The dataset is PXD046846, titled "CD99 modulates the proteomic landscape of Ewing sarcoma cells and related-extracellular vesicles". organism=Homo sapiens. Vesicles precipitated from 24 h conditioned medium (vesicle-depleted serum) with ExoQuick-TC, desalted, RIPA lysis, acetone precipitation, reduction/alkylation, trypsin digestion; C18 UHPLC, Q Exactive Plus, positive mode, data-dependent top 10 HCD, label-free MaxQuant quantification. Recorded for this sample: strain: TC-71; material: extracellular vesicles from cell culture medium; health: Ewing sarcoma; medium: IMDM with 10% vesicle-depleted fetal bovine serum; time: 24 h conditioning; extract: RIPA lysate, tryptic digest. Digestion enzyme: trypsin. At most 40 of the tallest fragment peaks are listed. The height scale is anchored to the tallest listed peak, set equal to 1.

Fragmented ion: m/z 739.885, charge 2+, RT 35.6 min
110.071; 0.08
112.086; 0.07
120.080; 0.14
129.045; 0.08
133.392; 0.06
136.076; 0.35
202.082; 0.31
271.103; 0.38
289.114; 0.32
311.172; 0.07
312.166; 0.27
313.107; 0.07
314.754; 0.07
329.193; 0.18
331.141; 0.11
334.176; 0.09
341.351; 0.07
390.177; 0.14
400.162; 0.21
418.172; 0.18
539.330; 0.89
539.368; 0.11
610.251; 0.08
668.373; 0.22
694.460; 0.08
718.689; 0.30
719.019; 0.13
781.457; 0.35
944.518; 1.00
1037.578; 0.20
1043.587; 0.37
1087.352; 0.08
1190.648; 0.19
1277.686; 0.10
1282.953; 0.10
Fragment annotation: none
Possible sequences: no reliable match
Precursor neutral mass: 1477.755 Da